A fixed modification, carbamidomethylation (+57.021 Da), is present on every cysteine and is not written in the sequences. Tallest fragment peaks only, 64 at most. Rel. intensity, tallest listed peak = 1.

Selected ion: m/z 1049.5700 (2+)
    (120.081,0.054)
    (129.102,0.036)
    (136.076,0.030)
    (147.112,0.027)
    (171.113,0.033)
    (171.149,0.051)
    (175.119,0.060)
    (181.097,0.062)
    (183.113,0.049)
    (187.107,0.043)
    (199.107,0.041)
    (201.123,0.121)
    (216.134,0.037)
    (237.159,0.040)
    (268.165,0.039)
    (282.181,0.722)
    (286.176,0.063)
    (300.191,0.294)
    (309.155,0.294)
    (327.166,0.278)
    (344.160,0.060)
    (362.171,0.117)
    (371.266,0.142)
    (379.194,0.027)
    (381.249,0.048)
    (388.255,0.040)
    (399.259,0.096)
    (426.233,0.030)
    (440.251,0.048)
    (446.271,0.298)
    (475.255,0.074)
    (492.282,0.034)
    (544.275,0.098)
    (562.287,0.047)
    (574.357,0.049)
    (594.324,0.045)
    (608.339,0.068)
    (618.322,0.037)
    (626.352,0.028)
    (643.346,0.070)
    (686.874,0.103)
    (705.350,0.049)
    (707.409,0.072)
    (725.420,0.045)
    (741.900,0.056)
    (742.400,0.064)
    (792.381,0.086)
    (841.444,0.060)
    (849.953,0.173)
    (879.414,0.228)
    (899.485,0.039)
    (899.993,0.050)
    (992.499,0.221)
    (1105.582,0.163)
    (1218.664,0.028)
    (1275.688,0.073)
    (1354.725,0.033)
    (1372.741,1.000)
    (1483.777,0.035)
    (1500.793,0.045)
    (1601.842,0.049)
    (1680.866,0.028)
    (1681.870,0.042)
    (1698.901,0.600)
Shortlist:
1. ISVVPTQPGLLLSSSGDGTLR at M+1 (90%)
Theoretical neutral mass: 2096.1477 Da | Protein: tRNA (guanine-N(7)-)-methyltransferase non-catalytic subunit WDR4 (WDR4, P57081) | Residues: 194-214 | Species: Homo sapiens
Assigned peaks: 171.113 is internal GL; 175.119 is y1; 181.097 is internal PT-H2O; 183.113 is b2-H2O; 187.107 is internal SV; 199.107 is internal PT; 201.123 is b2; 268.165 is internal PGL; 282.181 is b3-H2O; 286.176 is internal SVV; 300.191 is b3; 309.155 is internal PTQ-H2O; 327.166 is internal PTQ; 371.266 is a4; 381.249 is b4-H2O; 399.259 is b4; 426.233 is internal VPTQ; 446.271 is y4; 544.275 is y5-NH3; 594.324 is internal PTQPGL; 618.322 is y6; 686.874 is y14++; 705.350 is y7; 707.409 is b7-H2O; 725.420 is b7; 741.900 is y15-H2O++; 742.400 is y15-H2O++ iso1; 792.381 is y8; 841.444 is y17-NH3++; 849.953 is y17++; 879.414 is y9; 899.485 is y18++; 899.993 is y18++ iso1; 992.499 is y10; 1105.582 is y11; 1218.664 is y12; 1275.688 is y13; 1354.725 is y14-H2O; 1372.741 is y14; 1483.777 is y15-NH3; 1500.793 is y15; 1601.842 is y16; 1681.870 is y17-NH3; 1698.901 is y17

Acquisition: Source species: Homo sapiens. Sample conditions: run type: fraction series; strain: HEK293; material: cells; dose: 250 µg peptide; fraction: 04. Digestion protease: trypsin. For these spectra the fragmentation method was HCD.